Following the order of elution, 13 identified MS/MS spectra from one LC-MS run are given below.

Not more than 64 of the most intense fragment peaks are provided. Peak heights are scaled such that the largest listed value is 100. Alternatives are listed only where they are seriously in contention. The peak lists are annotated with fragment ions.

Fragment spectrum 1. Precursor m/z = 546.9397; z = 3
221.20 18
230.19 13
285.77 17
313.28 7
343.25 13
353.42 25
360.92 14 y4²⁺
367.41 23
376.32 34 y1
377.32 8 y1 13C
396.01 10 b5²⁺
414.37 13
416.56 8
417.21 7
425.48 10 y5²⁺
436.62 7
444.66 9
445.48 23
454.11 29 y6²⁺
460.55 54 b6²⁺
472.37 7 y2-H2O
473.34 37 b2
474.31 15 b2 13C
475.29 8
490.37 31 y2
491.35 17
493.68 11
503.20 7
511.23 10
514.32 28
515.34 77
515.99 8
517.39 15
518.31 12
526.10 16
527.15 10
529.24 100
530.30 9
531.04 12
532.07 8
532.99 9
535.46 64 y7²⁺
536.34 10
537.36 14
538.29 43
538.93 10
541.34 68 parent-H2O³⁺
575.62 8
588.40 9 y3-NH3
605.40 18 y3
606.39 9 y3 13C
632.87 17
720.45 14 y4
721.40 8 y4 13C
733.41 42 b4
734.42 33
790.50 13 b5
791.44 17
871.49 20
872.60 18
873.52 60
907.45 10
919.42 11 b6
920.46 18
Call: [TMT6plex]-ENPYGEDDNK[TMT6plex], probability 99%
Mods: a TMT 6/10/11-plex tag on the N-terminus and a TMT 6/10/11-plex tag on K10; Explained intensity: 38%; Observed mass: 1637.797 Da

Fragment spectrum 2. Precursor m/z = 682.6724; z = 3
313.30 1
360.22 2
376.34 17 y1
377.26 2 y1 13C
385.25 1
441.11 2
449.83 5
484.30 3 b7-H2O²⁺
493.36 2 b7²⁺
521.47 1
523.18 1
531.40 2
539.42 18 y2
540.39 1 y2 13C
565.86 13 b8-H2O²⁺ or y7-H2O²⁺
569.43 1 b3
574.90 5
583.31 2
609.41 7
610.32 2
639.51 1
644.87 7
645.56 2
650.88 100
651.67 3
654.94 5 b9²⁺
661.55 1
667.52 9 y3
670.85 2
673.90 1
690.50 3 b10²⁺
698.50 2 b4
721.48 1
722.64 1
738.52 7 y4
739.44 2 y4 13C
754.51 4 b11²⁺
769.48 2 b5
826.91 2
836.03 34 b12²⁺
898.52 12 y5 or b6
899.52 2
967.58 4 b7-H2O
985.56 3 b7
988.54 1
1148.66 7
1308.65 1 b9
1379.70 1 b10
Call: [TMT6plex]-NPQEAESYC[Carbamidomethyl]AQYK[TMT6plex], probability 99%
Mods: a TMT 6/10/11-plex tag on the N-terminus, carbamidomethylation on C9 and a TMT 6/10/11-plex tag on K13; Explained intensity: 48%; Observed mass: 2044.995 Da

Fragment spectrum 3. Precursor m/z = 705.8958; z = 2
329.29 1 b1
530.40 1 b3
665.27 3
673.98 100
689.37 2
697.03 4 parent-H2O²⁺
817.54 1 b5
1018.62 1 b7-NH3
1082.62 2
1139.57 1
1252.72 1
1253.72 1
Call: [TMT6plex]-VSNWTAM[Oxidation]K[TMT6plex], probability 90%
Mods: a TMT 6/10/11-plex tag on the N-terminus, oxidation on M7 and a TMT 6/10/11-plex tag on K8; Explained intensity: 8%; Observed mass: 1409.777 Da

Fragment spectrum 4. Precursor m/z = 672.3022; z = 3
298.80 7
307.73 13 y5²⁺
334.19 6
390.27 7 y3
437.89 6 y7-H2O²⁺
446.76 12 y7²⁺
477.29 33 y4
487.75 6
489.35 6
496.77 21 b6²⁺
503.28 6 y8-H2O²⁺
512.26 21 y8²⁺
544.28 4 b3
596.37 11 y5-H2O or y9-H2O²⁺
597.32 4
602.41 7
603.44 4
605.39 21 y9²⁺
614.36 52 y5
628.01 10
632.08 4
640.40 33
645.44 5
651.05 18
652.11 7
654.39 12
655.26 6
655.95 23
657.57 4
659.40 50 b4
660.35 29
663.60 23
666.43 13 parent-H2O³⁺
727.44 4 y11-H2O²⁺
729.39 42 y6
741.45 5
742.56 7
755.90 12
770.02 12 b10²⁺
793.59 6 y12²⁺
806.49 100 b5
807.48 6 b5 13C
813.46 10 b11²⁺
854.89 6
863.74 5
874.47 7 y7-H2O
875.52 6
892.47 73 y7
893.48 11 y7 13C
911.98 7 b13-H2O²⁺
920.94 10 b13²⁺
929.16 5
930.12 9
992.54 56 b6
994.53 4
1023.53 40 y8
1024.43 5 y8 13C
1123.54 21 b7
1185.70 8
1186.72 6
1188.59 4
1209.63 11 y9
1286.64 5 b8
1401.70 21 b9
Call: [TMT6plex]-AENDFWMYDHSTNR, probability 99%
Mods: a TMT 6/10/11-plex tag on the N-terminus; Explained intensity: 71%; Observed mass: 2013.885 Da

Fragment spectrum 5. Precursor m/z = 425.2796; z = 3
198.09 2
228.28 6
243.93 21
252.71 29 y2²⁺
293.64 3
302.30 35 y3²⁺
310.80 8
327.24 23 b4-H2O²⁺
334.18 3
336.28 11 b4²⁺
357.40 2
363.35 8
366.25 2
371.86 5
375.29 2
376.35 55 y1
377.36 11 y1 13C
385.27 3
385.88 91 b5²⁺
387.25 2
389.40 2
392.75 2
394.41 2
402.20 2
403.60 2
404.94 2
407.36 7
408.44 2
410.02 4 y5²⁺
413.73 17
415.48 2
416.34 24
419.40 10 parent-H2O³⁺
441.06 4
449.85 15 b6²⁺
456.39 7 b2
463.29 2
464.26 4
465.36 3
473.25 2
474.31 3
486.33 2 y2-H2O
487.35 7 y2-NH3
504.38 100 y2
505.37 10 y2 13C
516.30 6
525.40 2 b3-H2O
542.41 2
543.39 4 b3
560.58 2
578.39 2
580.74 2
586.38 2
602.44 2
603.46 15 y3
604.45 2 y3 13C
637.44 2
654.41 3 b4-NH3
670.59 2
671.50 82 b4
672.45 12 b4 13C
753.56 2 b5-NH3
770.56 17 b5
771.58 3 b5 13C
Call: [TMT6plex]-LISQVQK[TMT6plex], probability 98%
Mods: a TMT 6/10/11-plex tag on the N-terminus and a TMT 6/10/11-plex tag on K7; Explained intensity: 77%; Observed mass: 1272.817 Da

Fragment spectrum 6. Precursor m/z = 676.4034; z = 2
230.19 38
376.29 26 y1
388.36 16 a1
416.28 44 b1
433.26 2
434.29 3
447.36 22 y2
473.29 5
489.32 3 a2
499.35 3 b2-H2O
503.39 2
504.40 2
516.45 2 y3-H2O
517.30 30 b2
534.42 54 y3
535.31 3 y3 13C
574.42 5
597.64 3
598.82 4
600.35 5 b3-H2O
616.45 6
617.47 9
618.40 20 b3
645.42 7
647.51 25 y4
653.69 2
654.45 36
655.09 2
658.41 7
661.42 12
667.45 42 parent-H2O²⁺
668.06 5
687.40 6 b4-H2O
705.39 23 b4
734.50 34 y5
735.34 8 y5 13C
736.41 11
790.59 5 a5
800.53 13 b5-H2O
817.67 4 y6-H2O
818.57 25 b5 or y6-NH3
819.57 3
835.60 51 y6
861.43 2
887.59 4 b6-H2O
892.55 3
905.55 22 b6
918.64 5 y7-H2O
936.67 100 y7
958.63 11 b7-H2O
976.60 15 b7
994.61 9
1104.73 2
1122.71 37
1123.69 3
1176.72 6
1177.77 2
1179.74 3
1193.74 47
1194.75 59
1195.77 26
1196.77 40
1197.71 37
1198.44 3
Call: [TMT6plex]-WTTSLSAK[TMT6plex], probability 99%
Mods: a TMT 6/10/11-plex tag on the N-terminus and a TMT 6/10/11-plex tag on K8; Explained intensity: 58%; Observed mass: 1350.792 Da

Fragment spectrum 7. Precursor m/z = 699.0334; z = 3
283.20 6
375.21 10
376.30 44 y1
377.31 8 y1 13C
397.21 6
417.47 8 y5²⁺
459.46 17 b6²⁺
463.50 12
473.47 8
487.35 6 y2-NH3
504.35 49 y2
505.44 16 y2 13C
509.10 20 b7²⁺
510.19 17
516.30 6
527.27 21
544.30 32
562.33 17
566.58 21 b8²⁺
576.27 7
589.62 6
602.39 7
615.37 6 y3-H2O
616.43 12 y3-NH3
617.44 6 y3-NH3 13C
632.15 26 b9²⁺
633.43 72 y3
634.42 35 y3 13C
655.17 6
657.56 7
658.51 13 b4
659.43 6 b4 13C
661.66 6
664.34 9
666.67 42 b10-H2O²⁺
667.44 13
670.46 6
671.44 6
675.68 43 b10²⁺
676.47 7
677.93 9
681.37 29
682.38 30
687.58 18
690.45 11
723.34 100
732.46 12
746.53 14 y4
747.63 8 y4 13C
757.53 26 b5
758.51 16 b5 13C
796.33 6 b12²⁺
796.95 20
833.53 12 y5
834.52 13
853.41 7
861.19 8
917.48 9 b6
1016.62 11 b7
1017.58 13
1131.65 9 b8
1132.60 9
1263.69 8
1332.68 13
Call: [TMT6plex]-DVDVVC[Carbamidomethyl]VDMSIEQK[TMT6plex], probability 99%
Mods: a TMT 6/10/11-plex tag on the N-terminus, carbamidomethylation on C6 and a TMT 6/10/11-plex tag on K14; Explained intensity: 52%; Observed mass: 2094.078 Da

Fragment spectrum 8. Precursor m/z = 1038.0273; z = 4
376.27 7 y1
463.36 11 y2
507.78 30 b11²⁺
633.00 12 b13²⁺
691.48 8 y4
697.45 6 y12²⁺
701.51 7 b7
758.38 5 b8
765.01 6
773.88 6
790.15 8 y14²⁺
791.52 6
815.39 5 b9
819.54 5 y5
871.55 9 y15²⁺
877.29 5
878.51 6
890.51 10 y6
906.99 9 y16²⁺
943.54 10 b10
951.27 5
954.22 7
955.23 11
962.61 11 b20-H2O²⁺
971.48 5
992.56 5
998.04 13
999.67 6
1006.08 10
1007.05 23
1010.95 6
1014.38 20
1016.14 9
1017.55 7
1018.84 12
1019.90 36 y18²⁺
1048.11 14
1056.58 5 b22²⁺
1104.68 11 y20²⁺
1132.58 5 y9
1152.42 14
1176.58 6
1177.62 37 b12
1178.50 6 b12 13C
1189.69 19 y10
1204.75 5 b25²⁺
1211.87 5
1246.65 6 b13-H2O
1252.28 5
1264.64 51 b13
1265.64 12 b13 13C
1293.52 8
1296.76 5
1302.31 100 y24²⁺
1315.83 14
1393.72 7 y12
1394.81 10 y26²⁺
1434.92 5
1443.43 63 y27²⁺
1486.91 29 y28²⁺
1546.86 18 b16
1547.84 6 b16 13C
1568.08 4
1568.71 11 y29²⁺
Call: [TMT6plex]-ASGAGGAGGQAYSPGQPQGLLGPQAYGQGFGGGQAQDLSK[TMT6plex], probability 99%
Mods: a TMT 6/10/11-plex tag on the N-terminus and a TMT 6/10/11-plex tag on K40; Explained intensity: 70%; Observed mass: 4148.080 Da

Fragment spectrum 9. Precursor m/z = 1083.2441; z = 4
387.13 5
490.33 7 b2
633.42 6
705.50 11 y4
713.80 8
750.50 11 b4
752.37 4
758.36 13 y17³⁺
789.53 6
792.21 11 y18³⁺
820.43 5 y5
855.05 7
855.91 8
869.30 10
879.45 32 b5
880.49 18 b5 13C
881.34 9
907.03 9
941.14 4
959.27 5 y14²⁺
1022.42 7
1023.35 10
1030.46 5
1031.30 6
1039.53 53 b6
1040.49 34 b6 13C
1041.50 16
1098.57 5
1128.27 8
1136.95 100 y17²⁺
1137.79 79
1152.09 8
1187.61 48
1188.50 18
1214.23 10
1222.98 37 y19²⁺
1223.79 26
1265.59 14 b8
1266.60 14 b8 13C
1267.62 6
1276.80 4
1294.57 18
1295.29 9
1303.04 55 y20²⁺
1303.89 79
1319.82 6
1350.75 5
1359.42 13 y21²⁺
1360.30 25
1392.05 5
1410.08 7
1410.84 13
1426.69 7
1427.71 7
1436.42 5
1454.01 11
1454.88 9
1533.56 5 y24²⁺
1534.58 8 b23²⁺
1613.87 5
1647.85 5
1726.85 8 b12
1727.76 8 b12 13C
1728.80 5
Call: [TMT6plex]-MEPYEC[Carbamidomethyl]PEC[Carbamidomethyl]STLC[Carbamidomethyl]ATPEEFLEHQGTHFDSLEK[TMT6plex], probability 99%
Mods: a TMT 6/10/11-plex tag on the N-terminus, carbamidomethylation on C6, carbamidomethylation on C9, carbamidomethylation on C13 and a TMT 6/10/11-plex tag on K32; Explained intensity: 46%; Observed mass: 4328.947 Da

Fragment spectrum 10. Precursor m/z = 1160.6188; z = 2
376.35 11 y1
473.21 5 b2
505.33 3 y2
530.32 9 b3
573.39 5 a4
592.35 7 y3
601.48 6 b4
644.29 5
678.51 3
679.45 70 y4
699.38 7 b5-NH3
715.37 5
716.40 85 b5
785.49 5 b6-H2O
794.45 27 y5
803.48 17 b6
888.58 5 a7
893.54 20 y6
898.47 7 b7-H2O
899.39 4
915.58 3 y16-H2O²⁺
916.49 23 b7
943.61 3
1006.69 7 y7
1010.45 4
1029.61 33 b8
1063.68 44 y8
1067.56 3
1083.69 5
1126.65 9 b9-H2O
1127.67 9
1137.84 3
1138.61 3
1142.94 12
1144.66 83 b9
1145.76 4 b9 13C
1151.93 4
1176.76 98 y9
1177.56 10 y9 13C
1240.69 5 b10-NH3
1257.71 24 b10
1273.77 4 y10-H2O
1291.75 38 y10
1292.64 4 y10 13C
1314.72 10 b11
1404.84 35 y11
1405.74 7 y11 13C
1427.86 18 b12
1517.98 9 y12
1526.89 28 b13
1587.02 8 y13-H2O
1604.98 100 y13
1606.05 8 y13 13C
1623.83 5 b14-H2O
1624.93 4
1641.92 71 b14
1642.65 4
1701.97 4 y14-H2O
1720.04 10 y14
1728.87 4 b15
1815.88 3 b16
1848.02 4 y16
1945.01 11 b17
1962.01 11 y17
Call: [TMT6plex]-ENGADSILDLGLVDSSEK[TMT6plex], probability 99%
Mods: a TMT 6/10/11-plex tag on the N-terminus and a TMT 6/10/11-plex tag on K18; Explained intensity: 93%; Observed mass: 2319.223 Da

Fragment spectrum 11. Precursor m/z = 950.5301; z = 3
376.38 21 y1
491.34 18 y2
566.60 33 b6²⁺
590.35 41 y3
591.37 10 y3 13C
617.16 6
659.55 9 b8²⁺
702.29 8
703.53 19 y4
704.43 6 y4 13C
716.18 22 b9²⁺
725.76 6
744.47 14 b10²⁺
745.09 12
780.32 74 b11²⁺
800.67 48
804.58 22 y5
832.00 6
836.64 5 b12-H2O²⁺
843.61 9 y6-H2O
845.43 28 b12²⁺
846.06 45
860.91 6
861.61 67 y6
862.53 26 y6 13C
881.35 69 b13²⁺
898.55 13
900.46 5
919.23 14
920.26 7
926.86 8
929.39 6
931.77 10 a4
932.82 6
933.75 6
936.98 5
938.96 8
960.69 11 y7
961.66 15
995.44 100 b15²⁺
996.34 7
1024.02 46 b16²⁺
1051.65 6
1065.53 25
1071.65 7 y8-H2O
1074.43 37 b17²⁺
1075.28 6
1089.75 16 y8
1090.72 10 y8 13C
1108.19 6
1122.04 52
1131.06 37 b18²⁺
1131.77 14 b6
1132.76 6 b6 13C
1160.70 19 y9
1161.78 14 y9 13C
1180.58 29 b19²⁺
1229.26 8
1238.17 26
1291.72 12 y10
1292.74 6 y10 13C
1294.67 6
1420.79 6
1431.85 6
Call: [TMT6plex]-K[TMT6plex]LVC[Carbamidomethyl]GDEGLGAMAEVGTIVDK[TMT6plex], probability 99%
Mods: a TMT 6/10/11-plex tag on the N-terminus, a TMT 6/10/11-plex tag on K1, carbamidomethylation on C4 and a TMT 6/10/11-plex tag on K21; Explained intensity: 69%; Observed mass: 2848.568 Da

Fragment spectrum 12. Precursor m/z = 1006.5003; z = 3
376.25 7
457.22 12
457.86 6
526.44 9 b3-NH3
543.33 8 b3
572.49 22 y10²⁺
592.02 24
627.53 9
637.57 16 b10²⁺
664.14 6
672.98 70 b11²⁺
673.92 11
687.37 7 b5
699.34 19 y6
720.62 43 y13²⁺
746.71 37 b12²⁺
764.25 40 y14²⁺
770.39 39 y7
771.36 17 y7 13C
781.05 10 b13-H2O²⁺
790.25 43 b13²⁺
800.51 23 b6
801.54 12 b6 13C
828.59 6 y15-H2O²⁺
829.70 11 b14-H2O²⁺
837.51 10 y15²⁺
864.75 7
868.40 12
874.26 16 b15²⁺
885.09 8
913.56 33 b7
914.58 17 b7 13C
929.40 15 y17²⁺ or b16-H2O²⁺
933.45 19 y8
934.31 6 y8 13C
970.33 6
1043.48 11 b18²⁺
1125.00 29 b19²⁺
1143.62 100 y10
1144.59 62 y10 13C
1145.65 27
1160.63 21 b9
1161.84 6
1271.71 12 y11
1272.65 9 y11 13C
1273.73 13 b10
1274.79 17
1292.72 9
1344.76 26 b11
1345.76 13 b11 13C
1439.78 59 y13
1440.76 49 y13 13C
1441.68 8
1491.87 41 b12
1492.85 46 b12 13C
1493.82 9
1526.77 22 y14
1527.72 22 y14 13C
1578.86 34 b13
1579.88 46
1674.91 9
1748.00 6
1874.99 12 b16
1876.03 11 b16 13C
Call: [TMT6plex]-QGQSGIISC[Carbamidomethyl]IAFSPAQPLYAC[Carbamidomethyl]GSYGR, probability 99%
Mods: a TMT 6/10/11-plex tag on the N-terminus, carbamidomethylation on C9 and carbamidomethylation on C21; Explained intensity: 82%; Observed mass: 3016.479 Da

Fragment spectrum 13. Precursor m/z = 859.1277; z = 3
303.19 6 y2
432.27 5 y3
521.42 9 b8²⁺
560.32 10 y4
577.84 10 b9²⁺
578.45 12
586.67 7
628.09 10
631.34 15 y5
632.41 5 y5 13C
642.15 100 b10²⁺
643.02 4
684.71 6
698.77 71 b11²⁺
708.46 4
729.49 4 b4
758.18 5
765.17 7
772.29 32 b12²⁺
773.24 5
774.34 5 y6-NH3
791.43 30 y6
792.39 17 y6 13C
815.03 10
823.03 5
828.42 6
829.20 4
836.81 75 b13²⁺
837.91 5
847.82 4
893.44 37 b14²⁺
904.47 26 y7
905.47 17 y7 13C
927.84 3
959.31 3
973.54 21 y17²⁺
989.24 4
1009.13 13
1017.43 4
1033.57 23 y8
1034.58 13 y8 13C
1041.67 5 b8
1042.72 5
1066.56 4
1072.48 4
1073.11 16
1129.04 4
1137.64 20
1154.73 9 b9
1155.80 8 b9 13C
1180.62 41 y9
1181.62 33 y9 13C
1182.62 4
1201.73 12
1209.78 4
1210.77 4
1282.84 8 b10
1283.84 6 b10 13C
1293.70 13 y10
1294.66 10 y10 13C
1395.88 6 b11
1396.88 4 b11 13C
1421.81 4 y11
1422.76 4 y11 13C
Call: [TMT6plex]-FRPVPGSALQIFELC[Carbamidomethyl]AQEQR, probability 99%
Mods: a TMT 6/10/11-plex tag on the N-terminus and carbamidomethylation on C15; Explained intensity: 77%; Observed mass: 2574.361 Da

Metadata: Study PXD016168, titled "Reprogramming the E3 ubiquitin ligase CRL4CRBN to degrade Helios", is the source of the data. Source species: Homo sapiens. Sample details: run type: fraction series; strain: Jurkat; material: cells; health: T-cell acute lymphoblastic leukemia cell line; time: 4 hours; tmt channels: vehicle (DMSO) x3, ALV1 1 µM, ALV2 1 µM; fraction: 15. The proteins underwent trypsin digestion. The peptide ions were fragmented by CID; the mass spectrometer was Orbitrap Fusion Lumos. Expect fragment mass errors of up to 0.5 m/z.